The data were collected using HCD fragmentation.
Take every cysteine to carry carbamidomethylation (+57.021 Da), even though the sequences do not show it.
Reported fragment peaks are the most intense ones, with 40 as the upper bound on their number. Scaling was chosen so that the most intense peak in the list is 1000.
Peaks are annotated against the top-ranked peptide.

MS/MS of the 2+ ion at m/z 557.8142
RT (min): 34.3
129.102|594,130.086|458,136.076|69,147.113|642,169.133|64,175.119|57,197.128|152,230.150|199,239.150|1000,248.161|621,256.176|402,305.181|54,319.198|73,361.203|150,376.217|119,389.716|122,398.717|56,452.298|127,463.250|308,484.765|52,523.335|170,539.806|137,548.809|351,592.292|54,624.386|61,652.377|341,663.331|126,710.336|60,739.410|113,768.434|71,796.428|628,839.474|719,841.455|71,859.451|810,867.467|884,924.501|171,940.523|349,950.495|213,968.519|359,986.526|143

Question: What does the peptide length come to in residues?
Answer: 11 residues long.

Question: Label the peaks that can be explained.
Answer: 147.11 y1 +K, 248.16 y2 +T, 319.20 y3 +A, 376.22 y4 +G, 463.25 y5 +S, 592.29 y6 +E, 663.33 y7 +A, 859.45 y9 +PV, 256.18 b2 +VR, 452.30 b4 +PV, 523.34 b5 +A, 652.38 b6 +E, 739.41 b7 +S, 796.43 b8 +G, 398.72 b8^2, 867.47 b9 +A, 968.52 b10 +T, 484.77 b10^2, 129.10 y1-H2O, 130.09 y1-NH3, 230.15 y2-H2O, 239.15 b2-NH3, 361.20 b7-H2O^2, 389.72 b8-H2O^2, 624.39 a6, 768.43 a8, 839.47 a9, 940.52 a10, 548.81 precursor-H2O^2, 169.13 internal PV-CO, 197.13 internal PV

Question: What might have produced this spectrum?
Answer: {"VRPVAESGATK": "99%"}

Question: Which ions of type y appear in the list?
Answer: y1, y2, y3, y4, y5, y6, y7 and y9.